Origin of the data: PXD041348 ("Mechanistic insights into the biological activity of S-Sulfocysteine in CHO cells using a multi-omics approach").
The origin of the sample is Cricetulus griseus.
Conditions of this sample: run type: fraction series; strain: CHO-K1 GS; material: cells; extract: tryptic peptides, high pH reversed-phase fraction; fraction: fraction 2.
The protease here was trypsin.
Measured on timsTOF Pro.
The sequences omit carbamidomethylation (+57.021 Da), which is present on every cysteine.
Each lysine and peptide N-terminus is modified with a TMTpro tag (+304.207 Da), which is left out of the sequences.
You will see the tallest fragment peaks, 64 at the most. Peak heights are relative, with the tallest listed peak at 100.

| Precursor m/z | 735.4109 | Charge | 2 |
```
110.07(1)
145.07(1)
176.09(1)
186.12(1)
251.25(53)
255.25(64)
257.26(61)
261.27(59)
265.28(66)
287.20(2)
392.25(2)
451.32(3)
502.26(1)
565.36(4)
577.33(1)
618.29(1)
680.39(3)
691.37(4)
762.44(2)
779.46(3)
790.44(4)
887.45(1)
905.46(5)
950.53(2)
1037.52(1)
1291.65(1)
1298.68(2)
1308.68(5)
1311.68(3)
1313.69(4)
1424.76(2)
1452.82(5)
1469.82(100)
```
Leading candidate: SQGNVDNK
Certainty: 90%
Mods: only the fixed ones; Precursor error: -4.0 ppm; Share of listed intensity explained: 29%; Bond coverage: 7 of 7; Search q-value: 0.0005; Precursor neutral mass: 1468.807 Da; Residues the ladder does not order: none
Labelled peaks:
```
110.07(1) <?>
145.07(1) <?>
176.09(1) <?>
186.12(1) <?>
251.25(53) <?>
255.25(64) <?>
257.26(61) <?>
261.27(59) <?>
265.28(66) <?>
287.20(2) <?>
392.25(2) <b1>
451.32(3) <y1>
502.26(1) <?>
565.36(4) <y2>
577.33(1) <b3>
618.29(1) <?>
680.39(3) <y3>
691.37(4) <b4>
762.44(2) <y4-NH3>
779.46(3) <y4>
790.44(4) <b5>
887.45(1) <b6-H2O>
905.46(5) <b6>
950.53(2) <y6>
1037.52(1) <?>
1291.65(1) <?>
1298.68(2) <?>
1308.68(5) <?>
1311.68(3) <?>
1313.69(4) <?>
1424.76(2) <?>
1452.82(5) <?>
1469.82(100) <precursor>
```